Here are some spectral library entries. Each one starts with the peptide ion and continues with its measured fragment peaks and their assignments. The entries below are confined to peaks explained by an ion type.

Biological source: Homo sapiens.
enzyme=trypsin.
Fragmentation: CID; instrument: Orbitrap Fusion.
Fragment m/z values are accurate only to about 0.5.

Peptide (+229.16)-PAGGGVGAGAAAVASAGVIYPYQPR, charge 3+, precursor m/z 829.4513
533.4 19 b12++
582.9 30 b13++
618.4 35 b14++
659.9 100 y5+
660.9 47 y5+ isotope
662.4 8 b15++
668.0 7 b6+
688.5 38 b16-H2O++
697.4 8 b16++
725.9 77 b17++
775.5 99 b18++
804.9 10 y6-H2O+
806.0 13 y6-NH3+
823.0 58 y6+
824.0 21 y6+ isotope
832.5 8 b19++
914.1 46 b20++
924.1 6 b10+
936.1 45 y7+
937.1 27 y7+ isotope
995.1 6 b11+
1035.1 7 y8+
1066.2 9 b12+
1092.2 26 y9+
1093.2 21 y9+ isotope
1165.2 20 b13+
1166.2 14 b13+ isotope
1236.3 10 b14+
1237.3 6 b14+ isotope
Match confidence: very strong, 99%